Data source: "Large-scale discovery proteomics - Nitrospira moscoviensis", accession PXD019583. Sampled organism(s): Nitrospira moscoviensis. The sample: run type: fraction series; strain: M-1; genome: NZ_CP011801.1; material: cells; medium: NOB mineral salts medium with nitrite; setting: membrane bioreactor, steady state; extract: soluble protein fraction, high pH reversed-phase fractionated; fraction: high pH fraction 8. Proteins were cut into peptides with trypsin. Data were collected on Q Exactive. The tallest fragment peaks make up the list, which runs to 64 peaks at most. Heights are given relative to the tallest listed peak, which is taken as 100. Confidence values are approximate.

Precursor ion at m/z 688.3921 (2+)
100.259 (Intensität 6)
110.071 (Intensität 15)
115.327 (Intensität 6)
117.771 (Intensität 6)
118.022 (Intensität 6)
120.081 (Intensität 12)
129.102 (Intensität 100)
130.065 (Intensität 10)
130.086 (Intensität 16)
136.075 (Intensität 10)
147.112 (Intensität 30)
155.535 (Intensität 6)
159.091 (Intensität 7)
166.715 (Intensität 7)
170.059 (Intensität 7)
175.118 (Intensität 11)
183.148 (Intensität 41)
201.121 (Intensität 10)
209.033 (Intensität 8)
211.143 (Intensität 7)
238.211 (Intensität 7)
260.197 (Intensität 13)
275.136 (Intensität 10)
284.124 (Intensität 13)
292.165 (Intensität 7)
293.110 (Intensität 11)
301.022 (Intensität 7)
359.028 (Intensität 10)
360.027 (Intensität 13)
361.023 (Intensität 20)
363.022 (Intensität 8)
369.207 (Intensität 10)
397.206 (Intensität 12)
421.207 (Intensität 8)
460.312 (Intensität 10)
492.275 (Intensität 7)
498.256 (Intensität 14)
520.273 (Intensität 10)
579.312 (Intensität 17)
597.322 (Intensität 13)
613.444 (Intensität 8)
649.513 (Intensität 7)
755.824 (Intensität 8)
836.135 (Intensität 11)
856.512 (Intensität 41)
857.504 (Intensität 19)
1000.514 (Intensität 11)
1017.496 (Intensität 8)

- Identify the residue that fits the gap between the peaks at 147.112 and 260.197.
  The gap equals 113.085 and corresponds to leucine or isoleucine (L/I), which has a residue mass of 113.084.

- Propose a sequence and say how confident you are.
  KYEVPEGITVIK (high, 99%)

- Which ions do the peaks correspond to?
  129.102 = y1-H2O, 130.086 = y1-NH3, 136.075 = imm(Y), 147.112 = y1, 260.197 = y2, 275.136 = b2-NH3, 284.124 = int(PEG), 292.165 = b2, 397.206 = int(PEGI), 421.207 = b3, 460.312 = y4, 498.256 = int(PEGIT), 520.273 = b4, 597.322 = int(PEGITV), 856.512 = y8